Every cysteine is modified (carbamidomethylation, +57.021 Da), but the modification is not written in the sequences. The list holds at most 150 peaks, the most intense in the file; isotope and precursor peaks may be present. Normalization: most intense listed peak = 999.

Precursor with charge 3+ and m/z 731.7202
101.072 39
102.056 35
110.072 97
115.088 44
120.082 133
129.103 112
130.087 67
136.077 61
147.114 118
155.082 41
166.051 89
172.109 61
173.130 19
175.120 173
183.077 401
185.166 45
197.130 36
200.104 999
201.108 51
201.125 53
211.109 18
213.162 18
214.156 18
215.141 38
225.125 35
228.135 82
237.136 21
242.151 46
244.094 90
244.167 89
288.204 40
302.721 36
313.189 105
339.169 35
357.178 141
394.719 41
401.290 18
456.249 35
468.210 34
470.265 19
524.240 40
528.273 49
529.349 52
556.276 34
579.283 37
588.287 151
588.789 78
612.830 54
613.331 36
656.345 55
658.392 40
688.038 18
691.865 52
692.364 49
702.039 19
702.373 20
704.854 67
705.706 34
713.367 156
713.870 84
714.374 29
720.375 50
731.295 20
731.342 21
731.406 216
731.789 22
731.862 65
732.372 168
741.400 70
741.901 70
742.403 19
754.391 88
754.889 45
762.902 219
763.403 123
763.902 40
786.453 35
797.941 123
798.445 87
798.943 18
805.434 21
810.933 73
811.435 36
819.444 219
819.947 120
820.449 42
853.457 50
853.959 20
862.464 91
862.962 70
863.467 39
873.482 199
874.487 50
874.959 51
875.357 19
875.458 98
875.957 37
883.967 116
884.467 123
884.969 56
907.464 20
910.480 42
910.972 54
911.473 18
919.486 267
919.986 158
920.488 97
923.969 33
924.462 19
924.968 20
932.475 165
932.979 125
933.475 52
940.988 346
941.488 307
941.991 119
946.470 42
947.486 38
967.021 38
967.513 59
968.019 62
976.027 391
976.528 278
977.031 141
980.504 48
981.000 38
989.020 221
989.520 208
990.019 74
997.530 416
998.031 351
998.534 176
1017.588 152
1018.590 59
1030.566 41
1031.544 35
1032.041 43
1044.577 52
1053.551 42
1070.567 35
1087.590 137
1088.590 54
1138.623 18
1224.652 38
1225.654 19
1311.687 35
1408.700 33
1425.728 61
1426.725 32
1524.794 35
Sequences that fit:
1. AQLNELVNSHGR[Deamidated]SQEQLIR [0.55]
2. AQLNELVNSHGRSQ[Deamidated]EQLIR [0.40]
The fragments leave the site open.
Protein: Envoplakin (EVPL, Q92817)
Protein positions: 1275-1293
Protein's organism: Homo sapiens
Measured neutral mass: 2192.139 Da
Peaks accounted for (top candidate):
imm. Q: 101.072
imm. E: 102.056
imm. H: 110.072
a2: 172.109
y1: 175.120
b2-NH3: 183.077
internal LV-CO: 185.166
b2: 200.104
b2 isotope: 201.108
internal LV: 213.162
internal QL-CO: 214.156
internal LN: 228.135
internal QL: 242.151
internal NE: 244.094
y2: 288.204
b3: 313.189
internal LNE-H2O: 339.169
internal LNE: 357.178
y3: 401.290
internal NELV: 456.249
internal LNEL: 470.265
y4: 529.349
b5: 556.276
y10++: 612.830
y10++ isotope: 613.331
y11++: 656.345
y5: 658.392
y12-NH3++: 704.854
y12++: 713.367
y12++ isotope: 713.870
y12++ 2nd isotope: 714.374
y13-NH3++: 754.391
y13-NH3++ isotope: 754.889
y13++: 762.902
y13++ isotope: 763.403
y13++ 2nd isotope: 763.902
y6: 786.453
y14-NH3++: 810.933
y14-NH3++ isotope: 811.435
y14++: 819.444
y14++ isotope: 819.947
y14++ 2nd isotope: 820.449
y7: 873.482
y7 isotope: 874.487
y15-H2O++: 874.959
y15-NH3++: 875.458
y15-NH3++ isotope: 875.957
y15++: 883.967
y15++ isotope: 884.467
y15++ 2nd isotope: 884.969
y16-NH3++: 932.475
y16-NH3++ isotope: 932.979
y16-NH3++ 2nd isotope: 933.475
y16++: 940.988
y16++ isotope: 941.488
y16++ 2nd isotope: 941.991
y17-NH3++: 989.020
y17-NH3++ isotope: 989.520
y17-NH3++ 2nd isotope: 990.019
y17++: 997.530
y17++ isotope: 998.031
y17++ 2nd isotope: 998.534
y8: 1030.566
y9-NH3: 1070.567
y9: 1087.590
y9 isotope: 1088.590
y10: 1224.652
y10 isotope: 1225.654
y11: 1311.687
y12-NH3: 1408.700
y12: 1425.728
y12 isotope: 1426.725
y13: 1524.794

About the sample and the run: In terms of species, the sample is from Homo sapiens. Digestion enzyme: trypsin. Precursor fragmentation: HCD.